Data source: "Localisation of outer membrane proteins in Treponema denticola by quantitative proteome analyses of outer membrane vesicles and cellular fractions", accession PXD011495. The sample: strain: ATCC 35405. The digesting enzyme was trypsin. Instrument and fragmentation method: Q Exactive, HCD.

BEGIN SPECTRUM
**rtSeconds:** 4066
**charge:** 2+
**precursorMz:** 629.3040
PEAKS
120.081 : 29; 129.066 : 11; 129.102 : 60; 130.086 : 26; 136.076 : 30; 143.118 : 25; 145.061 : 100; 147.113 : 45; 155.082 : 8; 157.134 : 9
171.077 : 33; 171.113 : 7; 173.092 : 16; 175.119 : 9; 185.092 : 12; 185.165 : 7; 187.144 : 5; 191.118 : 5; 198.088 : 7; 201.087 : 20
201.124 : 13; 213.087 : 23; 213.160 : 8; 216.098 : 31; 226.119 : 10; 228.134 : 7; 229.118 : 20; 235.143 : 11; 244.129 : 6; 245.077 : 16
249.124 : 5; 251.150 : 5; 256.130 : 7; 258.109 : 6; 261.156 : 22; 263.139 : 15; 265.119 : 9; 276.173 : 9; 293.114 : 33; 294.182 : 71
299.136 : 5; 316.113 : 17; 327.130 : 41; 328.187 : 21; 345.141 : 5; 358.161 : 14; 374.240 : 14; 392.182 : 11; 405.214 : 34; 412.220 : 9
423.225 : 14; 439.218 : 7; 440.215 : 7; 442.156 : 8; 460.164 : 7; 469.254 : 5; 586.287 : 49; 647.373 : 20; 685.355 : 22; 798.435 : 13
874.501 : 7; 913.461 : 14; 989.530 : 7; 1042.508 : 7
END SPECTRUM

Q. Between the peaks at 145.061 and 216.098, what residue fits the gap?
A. It works out to 71.037, which fits alanine (A) (residue mass 71.037).

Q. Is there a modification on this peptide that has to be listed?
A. Modifications to report: none.

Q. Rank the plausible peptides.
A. SGAEDLVYEFK (near certain)

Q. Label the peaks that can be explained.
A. 120.081 -> Imm-F | 129.066 -> int. GA | 129.102 -> y1-H2O+ | 130.086 -> y1-NH3+ | 136.076 -> Imm-Y | 145.061 -> b2+ | 147.113 -> y1+ | 173.092 -> int. AE-CO | 185.165 -> int. LV-CO | 198.088 -> b3-H2O+ | 201.087 -> int. AE | 201.124 -> int. DL-CO | 213.160 -> int. LV | 216.098 -> b3+ | 229.118 -> int. DL | 235.143 -> int. VY-CO | 245.077 -> int. ED | 258.109 -> int. GAE | 263.139 -> int. VY | 265.119 -> int. YE-CO | 293.114 -> int. YE | 294.182 -> y2+ | 316.113 -> int. AED | 327.130 -> b4-H2O+ | 328.187 -> int. DLV | 345.141 -> b4+ | 358.161 -> int. EDL | 392.182 -> int. VYE | 405.214 -> y3-H2O+ | 423.225 -> y3+ | 442.156 -> b5-H2O+ | 460.164 -> b5+ | 586.287 -> y4+ | 685.355 -> y5+ | 798.435 -> y6+ | 913.461 -> y7+ | 1042.508 -> y8+

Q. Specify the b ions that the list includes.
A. b2, b3, b4 and b5.

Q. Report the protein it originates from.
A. FecR protein domain-containing protein (TDE_1985, Q73L80), residues 857 to 867.